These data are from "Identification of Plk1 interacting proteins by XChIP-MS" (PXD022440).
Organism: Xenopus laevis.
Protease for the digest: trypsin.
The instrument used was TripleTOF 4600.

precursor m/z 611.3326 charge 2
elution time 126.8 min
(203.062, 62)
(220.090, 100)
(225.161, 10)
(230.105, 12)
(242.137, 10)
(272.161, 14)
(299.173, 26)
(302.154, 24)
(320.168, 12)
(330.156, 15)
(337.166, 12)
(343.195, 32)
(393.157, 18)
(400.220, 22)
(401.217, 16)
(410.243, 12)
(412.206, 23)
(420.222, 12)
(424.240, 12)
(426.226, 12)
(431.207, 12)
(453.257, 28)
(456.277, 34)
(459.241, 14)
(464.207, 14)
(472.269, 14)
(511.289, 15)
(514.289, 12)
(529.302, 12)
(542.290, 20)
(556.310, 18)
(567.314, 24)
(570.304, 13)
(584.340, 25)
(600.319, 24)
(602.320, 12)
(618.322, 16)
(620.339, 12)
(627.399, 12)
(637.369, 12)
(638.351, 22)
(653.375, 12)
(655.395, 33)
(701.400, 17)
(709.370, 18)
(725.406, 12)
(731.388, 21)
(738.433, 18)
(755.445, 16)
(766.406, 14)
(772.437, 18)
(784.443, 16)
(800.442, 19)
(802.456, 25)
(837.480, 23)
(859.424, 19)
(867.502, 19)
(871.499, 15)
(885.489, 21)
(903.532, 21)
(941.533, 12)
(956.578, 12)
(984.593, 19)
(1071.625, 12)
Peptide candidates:
- AITGLQAFTVSN [highly likely, 90%]
Modified residues: none; Theoretical neutral mass: 1220.6401 Da; Mass error: +8.6 ppm; Bond coverage: 5 of 11; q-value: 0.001; Protein: Glutaryl-CoA dehydrogenase, mitochondrial (gcdh.L, Q6AZV2); Residues: 429-440; Taxon: Xenopus laevis; Precursor neutral mass: 1220.651 Da; Order taken from the database: A1-G4, A7-F8, T9-V10, S11-N12
Fragment matches: y2 = 220.090, b4 = 343.195, b5 = 456.277, b6 = 584.340, b8 = 802.456, y2-NH3 = 203.062, b6-NH3 = 567.314, b7-H2O = 637.369, b7-NH3 = 638.351, b8-H2O = 784.443, b9-H2O = 885.489, parent-H2O^2 = 602.320, internal ITG = 272.161